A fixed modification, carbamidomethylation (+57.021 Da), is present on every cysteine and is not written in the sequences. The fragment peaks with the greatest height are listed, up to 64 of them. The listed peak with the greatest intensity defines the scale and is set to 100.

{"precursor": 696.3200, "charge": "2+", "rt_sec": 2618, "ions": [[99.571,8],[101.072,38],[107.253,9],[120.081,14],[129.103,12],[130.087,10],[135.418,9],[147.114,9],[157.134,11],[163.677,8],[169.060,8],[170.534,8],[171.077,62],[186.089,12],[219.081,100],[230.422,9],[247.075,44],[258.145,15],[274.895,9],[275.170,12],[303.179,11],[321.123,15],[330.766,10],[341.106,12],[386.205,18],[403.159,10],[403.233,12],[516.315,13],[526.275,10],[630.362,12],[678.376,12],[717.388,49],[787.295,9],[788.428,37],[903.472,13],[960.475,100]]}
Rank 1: DMGQGDASNLQQK
Match confidence: very high
Modifications: none | Formula: C54H90N18O23S | Share of listed intensity explained: 66% | Source protein: Large neutral amino acids transporter small subunit 1 (Slc7a5, Q9Z127) | Taxon: Mus musculus
Identified fragments: 101.072 is imm(Q) | 129.103 is y1-H2O+ | 130.087 is y1-NH3+ | 147.114 is y1+ | 186.089 is internal GQ | 219.081 is a2+ | 247.075 is b2+ | 258.145 is y2-NH3+ | 275.170 is y2+ | 386.205 is y3-NH3+ | 403.233 is y3+ | 516.315 is y4+ | 630.362 is y5+ | 717.388 is y6+ | 788.428 is y7+ | 960.475 is y9+

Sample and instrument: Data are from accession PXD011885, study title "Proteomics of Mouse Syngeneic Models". organism=Mus musculus. The sample: strain: EL4; tumor type: T cell lymphoma; extract: membrane-enriched fraction. The peptides come from proteins digested with trypsin. Mass spectrometer: Q Exactive. Fragmentation method: HCD.